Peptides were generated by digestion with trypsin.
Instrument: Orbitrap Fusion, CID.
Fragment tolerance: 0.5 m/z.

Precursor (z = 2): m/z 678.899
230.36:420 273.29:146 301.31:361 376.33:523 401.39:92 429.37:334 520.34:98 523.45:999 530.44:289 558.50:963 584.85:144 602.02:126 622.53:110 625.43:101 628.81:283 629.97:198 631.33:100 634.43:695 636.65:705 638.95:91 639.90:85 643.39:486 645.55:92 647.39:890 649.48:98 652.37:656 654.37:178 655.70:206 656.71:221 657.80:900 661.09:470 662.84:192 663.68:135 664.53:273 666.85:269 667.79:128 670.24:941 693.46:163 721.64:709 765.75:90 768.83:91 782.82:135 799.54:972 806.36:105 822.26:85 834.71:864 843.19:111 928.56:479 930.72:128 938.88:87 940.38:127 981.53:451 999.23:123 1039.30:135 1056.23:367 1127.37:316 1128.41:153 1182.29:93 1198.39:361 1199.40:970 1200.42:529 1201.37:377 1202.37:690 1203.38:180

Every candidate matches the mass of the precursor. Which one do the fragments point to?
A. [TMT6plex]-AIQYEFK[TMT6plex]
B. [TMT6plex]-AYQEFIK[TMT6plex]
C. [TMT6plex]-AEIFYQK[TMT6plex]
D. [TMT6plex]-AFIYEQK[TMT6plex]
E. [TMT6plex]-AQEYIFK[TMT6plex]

Which one? E, [TMT6plex]-AQEYIFK[TMT6plex].

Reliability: confident
Identified fragments:
273.29	a1
301.31	b1
376.33	y1
401.39	a2
429.37	b2
523.45	y2
530.44	a3
558.50	b3
636.65	y3
670.24	prec-H2O++
721.64	b4
799.54	y4
834.71	b5
928.56	y5
981.53	b6